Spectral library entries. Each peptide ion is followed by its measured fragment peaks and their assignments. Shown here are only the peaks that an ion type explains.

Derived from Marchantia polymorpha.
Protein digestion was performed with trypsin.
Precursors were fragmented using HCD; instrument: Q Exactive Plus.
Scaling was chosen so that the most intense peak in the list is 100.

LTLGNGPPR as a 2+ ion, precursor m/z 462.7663
811.441 <32.4%> [y8]
710.394 <100.0%> [y7]
597.309 <98.6%> [y6]
580.281 <11.8%> [y6-NH3]
540.288 <18.9%> [y5]
426.245 <24.7%> [y4]
369.223 <12.8%> [y3]
355.700 <4.1%> [y7++]
352.195 <6.7%> [y3-NH3]
310.213 <9.0%> [b3-H2O]
272.168 <6.2%> [y2]
215.139 <37.7%> [b2]
197.128 <24.6%> [b2-H2O]
187.144 <74.4%> [a2]
175.119 <34.8%> [y1]
158.092 <4.4%> [y1-NH3]
Estimated confidence: 99%

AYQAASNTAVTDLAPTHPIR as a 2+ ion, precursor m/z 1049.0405
1734.895 <8.4%> [y17]
1663.893 <16.8%> [y16]
1592.839 <39.1%> [y15]
1575.802 <5.8%> [y15-NH3]
1505.807 <23.1%> [y14]
1488.787 <4.9%> [y14-NH3]
1391.760 <21.0%> [y13]
1377.664 <5.5%> [b14]
1360.641 <6.2%> [b14-NH3]
1290.714 <37.0%> [y12]
1219.678 <36.6%> [y11]
1120.608 <63.6%> [y10]
1040.526 <34.5%> [prec-NH3++]
1040.046 <14.9%> [prec-H2O++]
1019.560 <16.2%> [y9]
977.472 <9.9%> [b10]
960.443 <6.1%> [b10-NH3]
959.459 <5.1%> [b10-H2O]
931.991 <10.5%> [y18++]
923.482 <15.4%> [y18-NH3++]
922.972 <4.5%> [y18-H2O++]
904.536 <37.0%> [y8]
878.396 <8.8%> [b9]
867.954 <10.5%> [y17++]
861.374 <9.3%> [b9-NH3]
860.393 <4.3%> [b9-H2O]
832.430 <5.8%> [y16++]
807.367 <10.2%> [b8]
796.929 <4.4%> [y15++]
791.455 <30.7%> [y7]
790.344 <6.3%> [b8-NH3]
753.409 <5.0%> [y14++]
720.413 <100.0%> [y6]
706.316 <4.2%> [b7]
592.272 <7.3%> [b6]
574.261 <4.8%> [b6-H2O]
522.316 <8.4%> [y4]
505.240 <27.8%> [b5]
477.244 <4.6%> [a5]
434.202 <28.3%> [b4]
385.255 <53.7%> [y3]
363.165 <40.8%> [b3]
303.130 <4.3%> [internal SNT]
292.129 <8.8%> [internal YQ]
271.140 <4.9%> [internal QAA]
235.108 <10.8%> [b2]
207.113 <11.6%> [a2]
200.103 <9.8%> [internal QA]
175.119 <10.6%> [y1]
136.076 <5.6%> [Y immonium]
101.071 <20.8%> [Q immonium]
Estimated confidence: 99%

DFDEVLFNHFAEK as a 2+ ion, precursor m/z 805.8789
1348.650 <17.2%> [y11]
1233.624 <9.6%> [y10]
1117.491 <5.6%> [b9]
1104.582 <28.6%> [y9]
1005.512 <73.3%> [y8]
988.491 <8.1%> [y8-NH3]
892.430 <57.6%> [y7]
875.403 <6.4%> [y7-NH3]
797.364 <5.2%> [prec-NH3++]
748.356 <4.8%> [y12++]
745.361 <27.2%> [y6]
728.331 <6.2%> [y6-NH3]
719.322 <6.9%> [b6]
674.827 <12.3%> [y11++]
631.320 <23.0%> [y5]
608.303 <6.8%> [y10-H2O++]
606.238 <21.1%> [b5]
578.245 <8.7%> [a5]
552.795 <7.6%> [y9++]
512.262 <5.5%> [internal LFNH]
507.171 <62.2%> [b4]
503.260 <6.8%> [y8++]
494.259 <17.8%> [y4]
489.161 <8.1%> [b4-H2O]
479.176 <13.0%> [a4]
399.176 <7.9%> [internal FNH]
392.144 <7.5%> [internal FDE]
378.128 <61.5%> [b3]
360.116 <6.6%> [b3-H2O]
347.191 <17.2%> [y3]
344.144 <20.3%> [internal DEV]
276.155 <10.0%> [y2]
263.102 <49.7%> [b2]
261.159 <23.8%> [internal LF]
258.144 <9.9%> [y2-H2O]
245.076 <56.9%> [internal DE]
235.107 <100.0%> [a2]
233.164 <26.0%> [internal LF-CO]
147.112 <25.9%> [y1]
130.086 <11.6%> [y1-NH3]
129.102 <13.7%> [y1-H2O]
120.081 <35.3%> [F immonium]
Estimated confidence: 99%

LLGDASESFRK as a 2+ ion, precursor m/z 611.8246
1109.554 <10.8%> [y10]
996.472 <98.7%> [y9]
978.457 <6.3%> [y9-H2O]
939.454 <10.1%> [y8]
824.426 <30.0%> [y7]
753.384 <25.1%> [y6]
666.358 <10.9%> [y5]
602.815 <6.4%> [prec-H2O++]
555.284 <30.5%> [y10++]
498.740 <34.5%> [y9++]
470.229 <6.8%> [y8++]
412.716 <7.3%> [y7++]
286.140 <6.9%> [internal LGD]
227.175 <29.1%> [b2]
199.180 <100.0%> [a2]
171.113 <16.8%> [internal LG]
147.113 <16.7%> [y1]
130.086 <8.8%> [y1-NH3]
129.102 <51.7%> [y1-H2O]
120.081 <11.6%> [F immonium]
102.055 <7.2%> [E immonium]
Estimated confidence: 99%

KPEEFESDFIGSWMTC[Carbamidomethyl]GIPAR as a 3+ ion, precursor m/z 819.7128
1552.692 <4.0%> [b13]
1366.611 <11.8%> [b12]
1348.611 <10.4%> [b12-H2O]
1279.586 <6.2%> [b11]
1235.564 <23.1%> [y11]
1222.558 <12.6%> [b10]
1217.554 <4.2%> [y11-H2O]
1178.538 <5.6%> [y10]
1109.476 <25.9%> [b9]
1091.506 <13.9%> [y9]
962.408 <16.6%> [b8]
944.401 <2.4%> [b8-H2O]
905.431 <38.2%> [y8]
887.421 <2.7%> [y8-H2O]
847.374 <2.4%> [b7]
774.391 <53.6%> [y7]
767.844 <5.3%> [b13-H2O++]
760.350 <4.9%> [b6]
673.344 <25.6%> [y6]
631.307 <3.0%> [b5]
555.244 <2.3%> [b9++]
537.746 <2.9%> [y9-NH3++]
513.313 <24.5%> [y5]
484.238 <2.8%> [b4]
456.293 <6.0%> [y4]
444.217 <2.9%> [y8-H2O++]
387.699 <3.1%> [y7++]
356.145 <3.7%> [internal PEE]
350.133 <2.6%> [internal SDF]
343.208 <100.0%> [y3]
337.177 <3.2%> [y6++]
331.140 <4.4%> [internal GSW]
326.181 <8.2%> [y3-NH3]
325.197 <3.0%> [y3-H2O]
319.106 <3.5%> [internal TC[Carbamidomethyl]G]
313.129 <4.5%> [internal GSW-H2O]
274.118 <5.5%> [internal SW]
262.085 <3.3%> [internal TC[Carbamidomethyl]]
246.155 <2.6%> [y2]
246.124 <4.3%> [internal SW-CO]
233.094 <2.3%> [internal MT]
227.102 <3.2%> [internal PE]
175.119 <15.1%> [y1]
159.091 <59.5%> [W immonium]
120.081 <31.5%> [F immonium]
104.053 <4.1%> [M immonium]
102.055 <4.0%> [E immonium]
Estimated confidence: 99%